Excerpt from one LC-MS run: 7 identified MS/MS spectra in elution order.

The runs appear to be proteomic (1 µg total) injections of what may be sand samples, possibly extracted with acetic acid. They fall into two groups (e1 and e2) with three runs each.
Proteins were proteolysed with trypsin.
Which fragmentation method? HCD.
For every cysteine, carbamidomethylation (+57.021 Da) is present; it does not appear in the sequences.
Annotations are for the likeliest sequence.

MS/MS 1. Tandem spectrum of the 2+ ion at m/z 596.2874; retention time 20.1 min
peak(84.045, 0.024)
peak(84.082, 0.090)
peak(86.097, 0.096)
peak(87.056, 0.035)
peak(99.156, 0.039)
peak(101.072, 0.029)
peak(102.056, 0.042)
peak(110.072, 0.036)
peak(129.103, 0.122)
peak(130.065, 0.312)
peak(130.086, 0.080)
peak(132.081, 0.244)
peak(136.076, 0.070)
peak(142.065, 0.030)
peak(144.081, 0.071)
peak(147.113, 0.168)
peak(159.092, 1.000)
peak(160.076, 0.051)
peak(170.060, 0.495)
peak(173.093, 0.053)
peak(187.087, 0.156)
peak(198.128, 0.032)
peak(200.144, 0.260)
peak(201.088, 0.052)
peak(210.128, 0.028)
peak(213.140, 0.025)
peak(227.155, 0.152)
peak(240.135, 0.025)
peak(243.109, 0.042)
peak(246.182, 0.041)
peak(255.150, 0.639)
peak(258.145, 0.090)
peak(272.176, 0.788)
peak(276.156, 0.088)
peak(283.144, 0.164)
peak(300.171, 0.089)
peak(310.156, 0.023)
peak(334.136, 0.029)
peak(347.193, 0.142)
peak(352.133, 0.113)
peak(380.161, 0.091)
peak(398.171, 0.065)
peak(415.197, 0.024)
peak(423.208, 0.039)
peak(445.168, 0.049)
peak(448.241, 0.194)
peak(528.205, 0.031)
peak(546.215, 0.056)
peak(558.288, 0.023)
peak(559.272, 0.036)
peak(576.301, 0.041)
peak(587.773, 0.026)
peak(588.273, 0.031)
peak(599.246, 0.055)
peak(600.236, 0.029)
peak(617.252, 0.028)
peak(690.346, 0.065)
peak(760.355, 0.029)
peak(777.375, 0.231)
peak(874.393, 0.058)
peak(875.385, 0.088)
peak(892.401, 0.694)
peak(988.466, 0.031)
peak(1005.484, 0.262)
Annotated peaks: 147.113: y1, 276.156: y2, 347.193: y3, 448.241: y4, 576.301: y5, 690.346: y6, 777.375: y7, 892.401: y8, 1005.484: y9, 300.171: b2, 415.197: b3, 129.103: y1-H2O, 130.086: y1-NH3, 258.145: y2-H2O, 558.288: y5-H2O, 559.272: y5-NH3, 760.355: y7-NH3, 874.393: y8-H2O, 988.466: y9-NH3, 599.246: b5-NH3, 272.176: a2, 587.773: p-NH3^2, 173.093: int. TA, 201.088: int. AE, 243.109: int. NQ, 445.168: int. DSNQ, 84.045: imm. E-H2O, 84.082: imm. K-NH3, 86.097: imm. L/I, 87.056: imm. N, 101.072: imm. Q, 102.056: imm. E, 159.092: imm. W, 588.273: p-NH3^2 iso1
Candidates:
#1 WLDSNQTAEK	99%
Mods: none

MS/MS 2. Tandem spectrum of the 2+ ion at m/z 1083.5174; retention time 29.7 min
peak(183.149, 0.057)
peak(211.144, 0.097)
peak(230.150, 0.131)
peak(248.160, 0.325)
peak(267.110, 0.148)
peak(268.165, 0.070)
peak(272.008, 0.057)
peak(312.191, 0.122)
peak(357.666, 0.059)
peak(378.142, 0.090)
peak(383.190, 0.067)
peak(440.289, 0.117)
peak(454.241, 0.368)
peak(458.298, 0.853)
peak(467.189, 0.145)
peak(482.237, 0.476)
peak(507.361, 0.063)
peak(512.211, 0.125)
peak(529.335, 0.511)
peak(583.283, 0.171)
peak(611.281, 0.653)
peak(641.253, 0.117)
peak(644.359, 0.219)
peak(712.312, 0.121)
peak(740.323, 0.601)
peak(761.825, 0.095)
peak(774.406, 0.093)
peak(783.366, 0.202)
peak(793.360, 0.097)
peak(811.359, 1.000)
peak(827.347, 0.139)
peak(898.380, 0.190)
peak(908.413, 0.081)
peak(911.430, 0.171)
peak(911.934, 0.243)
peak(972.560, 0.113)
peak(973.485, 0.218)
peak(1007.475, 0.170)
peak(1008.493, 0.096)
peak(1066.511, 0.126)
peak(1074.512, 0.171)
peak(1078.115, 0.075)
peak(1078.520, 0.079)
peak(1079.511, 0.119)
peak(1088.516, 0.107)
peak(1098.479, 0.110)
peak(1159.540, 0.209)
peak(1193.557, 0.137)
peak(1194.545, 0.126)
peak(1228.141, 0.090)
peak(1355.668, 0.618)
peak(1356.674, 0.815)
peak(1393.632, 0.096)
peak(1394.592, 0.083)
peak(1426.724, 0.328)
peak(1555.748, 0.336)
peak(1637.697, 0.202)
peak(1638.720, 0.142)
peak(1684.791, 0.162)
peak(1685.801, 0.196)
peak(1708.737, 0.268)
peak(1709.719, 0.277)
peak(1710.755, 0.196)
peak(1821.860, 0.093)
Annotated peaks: 248.160: y2, 458.298: y4, 529.335: y5, 644.359: y6, 973.485: y9, 1088.516: y10, 1159.540: y11, 1355.668: y13, 1426.724: y14, 1555.748: y15, 1684.791: y16, 1821.860: y17, 911.430: y17^2, 482.237: b5, 611.281: b6, 740.323: b7, 811.359: b8, 908.413: b9, 1007.475: b10, 1078.520: b11, 1193.557: b12, 1393.632: b14, 1637.697: b16, 1708.737: b17, 230.150: y2-H2O, 440.289: y4-H2O, 793.360: b8-H2O, 454.241: a5, 583.283: a6, 783.366: a8, 1074.512: p-H2O^2, 183.149: int. PL-CO, 211.144: int. PL, 267.110: int. HE, 268.165: int. APV, 312.191: int. PLT, 383.190: int. PVAD, 467.189: int. AHEE, 911.934: y17^2 iso1, 1356.674: y13 iso1, 1685.801: y16 iso1
Candidates:
#1 VSSAHEEAPVADAEEDAPLTK	99%
Mods: none

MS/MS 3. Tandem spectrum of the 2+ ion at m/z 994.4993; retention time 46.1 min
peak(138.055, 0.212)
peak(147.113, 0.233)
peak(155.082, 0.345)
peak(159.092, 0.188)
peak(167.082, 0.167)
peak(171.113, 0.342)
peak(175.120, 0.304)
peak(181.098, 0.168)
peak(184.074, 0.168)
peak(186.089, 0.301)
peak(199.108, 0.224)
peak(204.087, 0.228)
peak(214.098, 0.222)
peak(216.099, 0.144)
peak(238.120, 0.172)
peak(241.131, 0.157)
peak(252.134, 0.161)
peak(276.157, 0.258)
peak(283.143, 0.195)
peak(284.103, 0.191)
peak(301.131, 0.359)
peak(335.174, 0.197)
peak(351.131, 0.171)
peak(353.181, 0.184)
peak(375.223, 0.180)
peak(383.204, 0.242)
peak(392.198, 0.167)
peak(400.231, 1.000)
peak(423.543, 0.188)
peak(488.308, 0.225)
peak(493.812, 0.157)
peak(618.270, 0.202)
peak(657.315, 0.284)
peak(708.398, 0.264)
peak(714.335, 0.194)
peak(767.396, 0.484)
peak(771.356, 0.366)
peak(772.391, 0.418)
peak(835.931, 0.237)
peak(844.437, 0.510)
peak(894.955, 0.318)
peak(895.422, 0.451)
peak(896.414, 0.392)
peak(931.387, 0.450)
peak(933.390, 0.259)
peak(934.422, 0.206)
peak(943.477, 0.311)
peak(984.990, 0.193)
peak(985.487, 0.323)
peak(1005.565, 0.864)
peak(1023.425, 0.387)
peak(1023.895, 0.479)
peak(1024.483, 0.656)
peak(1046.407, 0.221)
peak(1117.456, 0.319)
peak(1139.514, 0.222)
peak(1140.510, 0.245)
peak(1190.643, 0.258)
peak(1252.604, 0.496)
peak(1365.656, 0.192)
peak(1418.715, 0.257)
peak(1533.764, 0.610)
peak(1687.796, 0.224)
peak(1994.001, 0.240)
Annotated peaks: 147.113: y1, 276.157: y2, 375.223: y3, 488.308: y4, 708.398: y6, 1005.565: y9, 1190.643: y12, 1418.715: y14, 844.437: y17^2, 301.131: b2, 835.931: y17-NH3^2, 284.103: b2-NH3, 985.487: p-H2O^2, 186.089: int. GGA, 283.143: int. GGAP, 159.092: imm. W
Candidates:
#1 WNPTANNGGAPVTGYIVEK	99%
Mods: none

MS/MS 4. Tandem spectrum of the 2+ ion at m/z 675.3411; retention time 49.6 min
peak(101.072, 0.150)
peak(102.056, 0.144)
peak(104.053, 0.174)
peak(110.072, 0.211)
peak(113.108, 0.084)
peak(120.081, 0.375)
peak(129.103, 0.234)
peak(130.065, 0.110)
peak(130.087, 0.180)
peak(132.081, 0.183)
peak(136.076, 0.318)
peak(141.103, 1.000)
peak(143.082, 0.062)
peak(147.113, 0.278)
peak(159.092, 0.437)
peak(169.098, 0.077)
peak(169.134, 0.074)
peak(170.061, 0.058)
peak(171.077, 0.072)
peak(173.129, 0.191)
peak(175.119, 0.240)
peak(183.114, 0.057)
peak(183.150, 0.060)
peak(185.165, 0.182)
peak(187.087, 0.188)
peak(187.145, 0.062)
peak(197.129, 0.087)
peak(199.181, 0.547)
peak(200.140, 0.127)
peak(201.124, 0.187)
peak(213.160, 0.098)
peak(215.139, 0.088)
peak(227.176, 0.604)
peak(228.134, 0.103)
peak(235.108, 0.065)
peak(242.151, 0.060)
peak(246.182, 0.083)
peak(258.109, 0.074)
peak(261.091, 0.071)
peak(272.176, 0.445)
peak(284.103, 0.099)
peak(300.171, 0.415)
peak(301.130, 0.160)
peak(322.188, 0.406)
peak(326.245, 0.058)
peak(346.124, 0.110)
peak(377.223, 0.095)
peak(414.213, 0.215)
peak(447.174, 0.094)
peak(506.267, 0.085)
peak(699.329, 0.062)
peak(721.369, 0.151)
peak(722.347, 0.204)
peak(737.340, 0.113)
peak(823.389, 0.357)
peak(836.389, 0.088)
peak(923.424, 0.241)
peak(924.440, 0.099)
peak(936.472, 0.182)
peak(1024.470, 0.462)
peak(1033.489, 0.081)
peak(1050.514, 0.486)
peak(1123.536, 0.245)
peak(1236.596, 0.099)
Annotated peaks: 147.113: y1, 246.182: y2, 377.223: y3, 506.267: y4, 722.347: y6, 823.389: y7, 936.472: y8, 1050.514: y9, 1236.596: y10, 300.171: b2, 414.213: b3, 129.103: y1-H2O, 130.087: y1-NH3, 1033.489: y9-NH3, 272.176: a2, 346.124: int. SEE, 447.174: int. TSEE, 102.056: imm. E, 104.053: imm. M, 159.092: imm. W
Candidates:
#1 IWNLTSEEMVK	99%
Mods: none
Further peaks fit a co-eluting peptide: LLVTSDNGLDFR [z=2] - 175.119: y1, 227.176: b2, 322.188: y2, 326.245: b3, 721.369: y6, 836.389: y7, 923.424: y8, 1024.470: y9, 1123.536: y10

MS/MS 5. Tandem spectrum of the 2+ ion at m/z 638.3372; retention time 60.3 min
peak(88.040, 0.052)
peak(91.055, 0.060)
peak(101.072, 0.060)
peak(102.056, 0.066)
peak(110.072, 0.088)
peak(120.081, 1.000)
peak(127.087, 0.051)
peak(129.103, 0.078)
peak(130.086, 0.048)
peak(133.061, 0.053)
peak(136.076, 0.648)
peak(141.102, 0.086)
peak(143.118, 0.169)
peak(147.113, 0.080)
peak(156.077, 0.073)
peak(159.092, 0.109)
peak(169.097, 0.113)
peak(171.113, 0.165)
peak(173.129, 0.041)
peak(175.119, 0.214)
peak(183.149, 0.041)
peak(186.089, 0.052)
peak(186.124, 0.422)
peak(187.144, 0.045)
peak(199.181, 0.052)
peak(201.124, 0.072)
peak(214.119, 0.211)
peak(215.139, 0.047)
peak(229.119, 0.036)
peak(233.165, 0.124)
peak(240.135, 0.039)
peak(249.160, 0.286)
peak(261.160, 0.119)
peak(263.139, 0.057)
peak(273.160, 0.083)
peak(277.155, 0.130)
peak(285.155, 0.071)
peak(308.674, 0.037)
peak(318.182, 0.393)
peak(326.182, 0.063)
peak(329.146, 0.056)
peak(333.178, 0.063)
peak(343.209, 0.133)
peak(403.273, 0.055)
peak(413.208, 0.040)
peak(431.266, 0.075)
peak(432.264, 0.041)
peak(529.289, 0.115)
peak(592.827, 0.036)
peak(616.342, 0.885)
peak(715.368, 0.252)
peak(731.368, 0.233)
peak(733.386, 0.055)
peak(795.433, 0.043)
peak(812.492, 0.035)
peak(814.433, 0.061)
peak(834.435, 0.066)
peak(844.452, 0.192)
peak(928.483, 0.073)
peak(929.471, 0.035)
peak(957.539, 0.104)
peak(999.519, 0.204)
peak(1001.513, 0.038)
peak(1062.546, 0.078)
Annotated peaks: 175.119: y1, 343.209: y3, 529.289: y4, 715.368: y5, 814.433: y6, 928.483: y7, 999.519: y8, 277.155: b2, 326.182: y3-NH3, 249.160: a2, 285.155: int. ANV, 136.076: imm. Y, 159.092: imm. W
Candidates:
#1 YLANVWWPAR	99%
Mods: none
Further peaks fit a co-eluting peptide: GLFLIDPSGTVR [z=2] - 171.113: b2, 318.182: b3, 431.266: b4, 616.342: y6, 731.368: y7, 844.452: y8, 957.539: y9

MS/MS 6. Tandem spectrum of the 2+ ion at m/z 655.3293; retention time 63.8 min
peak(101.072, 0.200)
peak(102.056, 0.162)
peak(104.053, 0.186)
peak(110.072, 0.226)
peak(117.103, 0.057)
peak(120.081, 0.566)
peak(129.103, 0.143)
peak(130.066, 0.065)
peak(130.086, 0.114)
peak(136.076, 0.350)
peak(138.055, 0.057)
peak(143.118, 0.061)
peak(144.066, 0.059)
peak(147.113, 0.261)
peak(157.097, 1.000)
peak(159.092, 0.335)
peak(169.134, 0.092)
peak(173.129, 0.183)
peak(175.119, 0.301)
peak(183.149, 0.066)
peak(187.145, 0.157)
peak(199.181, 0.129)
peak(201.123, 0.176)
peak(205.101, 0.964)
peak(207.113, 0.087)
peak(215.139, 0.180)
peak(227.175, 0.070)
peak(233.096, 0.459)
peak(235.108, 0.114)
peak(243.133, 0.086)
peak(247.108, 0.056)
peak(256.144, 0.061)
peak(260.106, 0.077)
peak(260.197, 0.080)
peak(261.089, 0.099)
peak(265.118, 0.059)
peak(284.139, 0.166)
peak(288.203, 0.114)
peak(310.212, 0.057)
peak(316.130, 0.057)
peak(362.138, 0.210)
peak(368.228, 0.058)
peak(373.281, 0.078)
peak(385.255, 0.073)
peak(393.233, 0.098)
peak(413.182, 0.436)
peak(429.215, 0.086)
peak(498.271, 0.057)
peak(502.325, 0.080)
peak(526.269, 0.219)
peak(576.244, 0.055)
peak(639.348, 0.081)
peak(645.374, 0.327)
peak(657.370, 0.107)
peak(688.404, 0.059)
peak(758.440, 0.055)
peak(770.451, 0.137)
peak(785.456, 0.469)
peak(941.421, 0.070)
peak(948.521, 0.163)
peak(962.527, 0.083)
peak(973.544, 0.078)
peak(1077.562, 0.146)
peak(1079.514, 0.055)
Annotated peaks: 147.113: y1, 260.197: y2, 373.281: y3, 502.325: y4, 688.404: y5, 785.456: y6, 393.233: y6^2, 948.521: y7, 1077.562: y8, 233.096: b2, 362.138: b3, 129.103: y1-H2O, 130.086: y1-NH3, 205.101: a2, 413.182: int. PWE, 429.215: int. WEI, 526.269: int. PWEI, 576.244: int. EYPW, 639.348: int. PWEII, 102.056: imm. E, 104.053: imm. M, 136.076: imm. Y, 159.092: imm. W
Candidates:
#1 TMEYPWEIIK	99%
Mods: none

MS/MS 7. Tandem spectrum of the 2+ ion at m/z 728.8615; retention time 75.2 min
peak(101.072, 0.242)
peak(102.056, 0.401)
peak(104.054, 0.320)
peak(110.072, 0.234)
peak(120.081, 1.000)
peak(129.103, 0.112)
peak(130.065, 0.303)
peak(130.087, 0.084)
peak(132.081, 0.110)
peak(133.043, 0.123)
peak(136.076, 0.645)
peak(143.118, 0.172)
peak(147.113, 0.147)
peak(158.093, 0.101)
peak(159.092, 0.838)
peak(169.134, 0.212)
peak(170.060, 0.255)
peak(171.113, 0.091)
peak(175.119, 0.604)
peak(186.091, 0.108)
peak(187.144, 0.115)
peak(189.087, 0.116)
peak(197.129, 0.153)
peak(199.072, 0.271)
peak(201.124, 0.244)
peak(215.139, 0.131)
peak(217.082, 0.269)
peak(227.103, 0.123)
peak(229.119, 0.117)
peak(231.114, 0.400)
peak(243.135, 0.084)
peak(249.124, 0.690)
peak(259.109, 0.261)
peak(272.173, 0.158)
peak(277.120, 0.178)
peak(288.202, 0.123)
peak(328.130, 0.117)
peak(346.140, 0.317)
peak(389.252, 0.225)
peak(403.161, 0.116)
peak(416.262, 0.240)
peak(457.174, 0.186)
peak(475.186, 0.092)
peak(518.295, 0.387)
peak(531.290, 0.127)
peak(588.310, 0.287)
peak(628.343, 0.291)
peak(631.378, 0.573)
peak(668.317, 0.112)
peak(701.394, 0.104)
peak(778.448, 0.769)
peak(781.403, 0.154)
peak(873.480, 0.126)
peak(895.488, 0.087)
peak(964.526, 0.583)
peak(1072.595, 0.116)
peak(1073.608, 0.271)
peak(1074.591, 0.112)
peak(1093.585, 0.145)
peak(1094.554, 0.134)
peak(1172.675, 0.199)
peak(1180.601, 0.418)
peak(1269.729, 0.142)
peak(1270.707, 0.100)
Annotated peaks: 175.119: y1, 288.202: y2, 389.252: y3, 518.295: y4, 631.378: y5, 778.448: y6, 964.526: y7, 1180.601: y9, 277.120: b2, 158.093: y1-NH3, 259.109: b2-H2O, 346.140: b3-H2O, 475.186: b4-H2O, 102.056: a1, 249.124: a2, 187.144: int. TL-CO, 189.087: int. SE-CO, 197.129: int. TL-H2O, 199.072: int. SE-H2O, 215.139: int. TL, 217.082: int. SE, 243.135: int. IE, 403.161: int. SEW, 120.081: imm. F, 159.092: imm. W
Candidates:
#1 EFSEWFIETLR	99%
Mods: none